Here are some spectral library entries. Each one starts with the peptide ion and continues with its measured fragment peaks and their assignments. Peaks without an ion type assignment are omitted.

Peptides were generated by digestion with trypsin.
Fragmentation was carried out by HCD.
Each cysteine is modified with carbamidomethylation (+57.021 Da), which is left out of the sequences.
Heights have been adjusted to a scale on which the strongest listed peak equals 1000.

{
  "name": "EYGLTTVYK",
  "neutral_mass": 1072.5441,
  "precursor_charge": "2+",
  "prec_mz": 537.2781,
  "mz": [781.445, 724.428, 611.342, 510.294, 445.214, 409.245, 332.126, 310.176, 302.171, 292.166, 284.160, 275.102, 272.162, 265.118, 201.123, 171.113, 147.113, 143.118],
  "rel": [712, 120, 1000, 367, 53, 233, 95, 864, 98, 96, 192, 371, 98, 852, 95, 91, 352, 223],
  "annotation": ["y7", "y6", "y5", "y4", "b4-H2O", "y3", "b3-H2O", "y2", "internal-TTV", "y2-H2O", "internal-TTV-H2O", "b2-H2O", "internal-GLT", "a2", "internal-TV", "internal-GL", "y1", "internal-GL-CO"]
}
Probability: 99%

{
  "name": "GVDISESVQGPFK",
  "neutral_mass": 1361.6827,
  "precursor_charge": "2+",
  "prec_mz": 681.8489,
  "mz": [1207.608, 1206.603, 978.487, 891.458, 762.416, 675.384, 576.315, 559.292, 448.254, 391.232, 304.115, 286.105, 272.124, 217.082, 201.123, 157.097, 147.112],
  "rel": [159, 141, 1000, 218, 339, 53, 160, 196, 470, 118, 162, 58, 650, 50, 511, 438, 199],
  "annotation": ["y11 isotope", "y11", "y9", "y8", "y7", "y6", "y5", "y5-NH3", "y4", "y3", "internal-SES", "internal-SES-H2O", "b3", "internal-SE", "internal-IS", "b2", "y1"]
}
Probability: 99%

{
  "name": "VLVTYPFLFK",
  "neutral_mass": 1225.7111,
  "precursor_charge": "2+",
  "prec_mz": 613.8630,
  "mz": [1127.641, 1014.564, 996.557, 915.496, 814.449, 651.386, 554.336, 521.276, 509.242, 505.281, 407.264, 395.268, 364.185, 358.212, 346.177, 312.229, 294.181, 245.128, 217.134, 213.160, 201.123, 185.165, 173.129, 147.113],
  "rel": [67, 425, 33, 439, 267, 711, 42, 46, 31, 86, 162, 31, 28, 260, 61, 40, 149, 233, 99, 734, 114, 1000, 57, 74],
  "annotation": ["y9", "y8", "y8-H2O", "y7", "y6", "y5", "y4", "internal-YPFL", "internal-TYPF", "internal-PFLF", "y3", "b4-H2O", "internal-VTY", "internal-PFL", "internal-VTY-H2O", "b3", "y2", "internal-PF", "internal-PF-CO", "b2", "internal-VT", "a2", "internal-VT-CO", "y1"]
}
Probability: 99%